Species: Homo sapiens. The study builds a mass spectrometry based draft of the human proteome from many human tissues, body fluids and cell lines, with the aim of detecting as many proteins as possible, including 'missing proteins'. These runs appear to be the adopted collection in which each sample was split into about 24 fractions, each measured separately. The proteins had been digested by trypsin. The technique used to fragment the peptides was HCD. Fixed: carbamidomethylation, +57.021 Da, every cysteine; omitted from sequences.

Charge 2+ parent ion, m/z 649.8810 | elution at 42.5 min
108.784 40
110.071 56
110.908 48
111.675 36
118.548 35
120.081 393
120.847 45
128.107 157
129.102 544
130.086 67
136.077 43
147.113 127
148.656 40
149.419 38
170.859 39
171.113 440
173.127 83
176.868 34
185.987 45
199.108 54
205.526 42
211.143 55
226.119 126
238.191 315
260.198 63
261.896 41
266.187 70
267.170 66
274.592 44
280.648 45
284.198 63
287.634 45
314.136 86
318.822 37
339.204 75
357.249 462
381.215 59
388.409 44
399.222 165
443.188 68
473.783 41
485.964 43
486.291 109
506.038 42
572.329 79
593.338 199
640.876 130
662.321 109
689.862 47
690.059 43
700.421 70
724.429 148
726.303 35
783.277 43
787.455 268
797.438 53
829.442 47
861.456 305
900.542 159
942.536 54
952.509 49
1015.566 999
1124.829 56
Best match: (ac)-IKDLSTIEPLK (prob. 70%); alternatively (ac)-LKDISTLEPLK (prob. 30%)
Leucine and isoleucine cannot be told apart here.
Labelled peaks for the leading candidate: 128.107 (a1), 129.102 (y1-H2O), 130.086 (y1-NH3), 147.113 (y1), 211.143 (int PL), 260.198 (y2), 266.187 (b2-H2O), 267.170 (b2-NH3), 284.198 (b2), 357.249 (y3), 381.215 (b3-H2O), 399.222 (b3), 486.291 (y4), 572.329 (y10++), 640.876 (p-H2O++), 700.421 (y6), 787.455 (y7), 900.542 (y8), 1015.566 (y9)